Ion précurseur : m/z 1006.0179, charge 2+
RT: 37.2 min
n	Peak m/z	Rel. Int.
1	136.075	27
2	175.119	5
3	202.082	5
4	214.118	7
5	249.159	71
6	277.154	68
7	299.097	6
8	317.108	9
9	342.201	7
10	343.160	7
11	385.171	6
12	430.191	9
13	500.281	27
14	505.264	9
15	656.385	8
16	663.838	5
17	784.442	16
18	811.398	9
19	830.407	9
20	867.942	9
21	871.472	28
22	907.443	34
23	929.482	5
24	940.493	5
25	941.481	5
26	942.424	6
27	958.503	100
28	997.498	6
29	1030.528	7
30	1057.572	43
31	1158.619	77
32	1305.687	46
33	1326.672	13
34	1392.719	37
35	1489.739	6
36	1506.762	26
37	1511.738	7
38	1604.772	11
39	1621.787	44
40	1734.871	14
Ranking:
1. YLIDNSFTVSSGARPGAQK (0.99)
Mods: none; Formula: C88H139N25O29; Theoretical neutral mass: 2010.0171 Da; Mass error: +2.1 ppm; Backbone bonds with an ion: 12 of 18; Source protein: Matrilin-1 (MATN1, P21941); Species: Homo sapiens; Neutral mass: 2010.021 Da; Order taken from the database: Y1-L2, G12-A13, P15-K19
Assigned peaks: {"500.281": "y_5", "656.385": "y_6", "784.442": "y_8", "871.472": "y_9", "958.503": "y_10", "1057.572": "y_11", "1158.619": "y_12", "1305.687": "y_13", "1392.719": "y_14", "1506.762": "y_15", "1621.787": "y_16", "811.398": "y_16++", "1734.871": "y_17", "867.942": "y_17++", "277.154": "b_2", "505.264": "b_4", "1511.738": "b_14", "940.493": "y_10-H2O", "941.481": "y_10-NH3", "1489.739": "y_15-NH3", "1604.772": "y_16-NH3", "249.159": "a_2", "997.498": "prec-NH3++", "202.082": "int NS", "299.097": "int DNS-H2O", "317.108": "int DNS", "342.201": "int LID", "343.160": "int IDN", "430.191": "int IDNS", "136.075": "immonium Y"}

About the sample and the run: Sample source (organism): Homo sapiens. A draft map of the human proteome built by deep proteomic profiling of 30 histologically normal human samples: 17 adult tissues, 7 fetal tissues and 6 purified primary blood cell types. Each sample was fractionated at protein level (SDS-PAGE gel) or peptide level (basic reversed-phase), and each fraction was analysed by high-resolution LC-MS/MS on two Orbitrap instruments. Experimental condition: clinical group: histologically normal; time: fetal; material: heart; extract: basic reversed-phase peptide fractionation; method: basic reversed-phase fractionation, LTQ Orbitrap Elite; fraction: 14. For digestion, trypsin was used. Note that fragmentation was by HCD.